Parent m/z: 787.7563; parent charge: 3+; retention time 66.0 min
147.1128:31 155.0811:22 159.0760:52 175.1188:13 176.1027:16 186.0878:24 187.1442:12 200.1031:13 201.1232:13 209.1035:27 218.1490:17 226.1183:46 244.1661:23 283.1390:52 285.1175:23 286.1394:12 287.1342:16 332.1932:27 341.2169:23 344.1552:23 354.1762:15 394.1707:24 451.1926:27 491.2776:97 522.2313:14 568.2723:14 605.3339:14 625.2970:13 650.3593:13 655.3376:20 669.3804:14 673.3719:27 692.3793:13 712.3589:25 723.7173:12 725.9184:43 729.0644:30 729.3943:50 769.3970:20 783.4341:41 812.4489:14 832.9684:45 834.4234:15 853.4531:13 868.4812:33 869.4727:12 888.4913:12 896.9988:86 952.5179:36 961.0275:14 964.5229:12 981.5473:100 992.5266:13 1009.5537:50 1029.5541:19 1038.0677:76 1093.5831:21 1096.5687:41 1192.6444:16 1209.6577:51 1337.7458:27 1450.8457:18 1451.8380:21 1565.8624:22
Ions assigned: y(1) +K (147.1128), y(2) +A (218.1490), y(3) +N (332.1932), y(6) +PPE (655.3376), y(7) +G (712.3589), y(9) +LR (981.5473), y(9)^2+ (491.2776), y(10) +D (1096.5687), y(11) +L (1209.6577), y(11)^2+ (605.3339), y(12) +K (1337.7458), y(12)^2+ (669.3804), y(13) +L (1450.8457), y(13)^2+ (725.9184), y(14) +D (1565.8624), y(14)^2+ (783.4341), y(15)^2+ +V (832.9684), y(16)^2+ +A (868.4812), y(17)^2+ +G (896.9988), y(18)^2+ +Q (961.0275), y(19)^2+ +P (1009.5537), y(20)^2+ +G (1038.0677), y(20)^3+ (692.3793), b(2) +SA (159.0760), b(3) +Q (287.1342), b(4) +G (344.1552), y(2)-NH3 (201.1232), y(9)-NH3 (964.5229), y(17)-NH3^2+ (888.4913), y(18)-NH3^2+ (952.5179), y(20)-NH3^2+ (1029.5541), y(21)-NH3^2+ (1093.5831), int GP (155.0811), int QG (186.0878), int AQ (200.1031), int PQ (226.1183), int QGP (283.1390), int AVD (286.1394), int AQGP (354.1762), int PQGAVD (568.2723), y(13) isotope (1451.8380)
Interpretation: SAQGPQGAVDLKLDLRGPPENAK
Estimated confidence: 0.99
Chemical formula: C101H169N31O34
Precursor mass error: +1.0 ppm
Intensity explained: 75%
Bond coverage: 18 of 22
Taxon: Equus caballus

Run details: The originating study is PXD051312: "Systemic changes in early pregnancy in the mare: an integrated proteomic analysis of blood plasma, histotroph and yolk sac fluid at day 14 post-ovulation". This one is from Equus caballus. Digest: trypsin. Precursor fragmentation: HCD.